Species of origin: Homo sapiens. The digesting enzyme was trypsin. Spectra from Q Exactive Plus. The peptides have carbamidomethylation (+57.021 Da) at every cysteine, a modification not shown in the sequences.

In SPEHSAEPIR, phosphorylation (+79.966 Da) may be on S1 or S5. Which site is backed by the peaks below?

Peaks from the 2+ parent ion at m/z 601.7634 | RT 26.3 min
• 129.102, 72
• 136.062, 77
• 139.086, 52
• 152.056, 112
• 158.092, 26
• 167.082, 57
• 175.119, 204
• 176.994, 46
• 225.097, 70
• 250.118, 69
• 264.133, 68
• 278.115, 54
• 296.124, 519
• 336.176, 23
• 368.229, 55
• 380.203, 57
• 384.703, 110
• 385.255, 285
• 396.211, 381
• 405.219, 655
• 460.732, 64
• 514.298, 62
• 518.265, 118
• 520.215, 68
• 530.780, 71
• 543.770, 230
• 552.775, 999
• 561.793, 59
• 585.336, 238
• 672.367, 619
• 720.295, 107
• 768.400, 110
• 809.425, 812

The signal assigned to y7(2+) at 405.219, y6 at 672.367 and y7 at 809.425 is compatible with S1 and not with S5. S1 is the modified position, so the peptide reads S[Phospho]PEHSAEPIR.

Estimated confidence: 99%
What each peak is:
158.092: y1-NH3
167.082: b2-H3PO4
175.119: y1
225.097: internal-HS
296.124: b3-H3PO4
368.229: y3-NH3
385.255: y3
396.211: y7-H2O(2+)
405.219: y7(2+)
460.732: y8-H2O(2+)
514.298: y4
518.265: y9(2+)
520.215: b5-H3PO4
552.775: precursor-H3PO4(2+)
585.336: y5
672.367: y6
720.295: b7-H3PO4
809.425: y7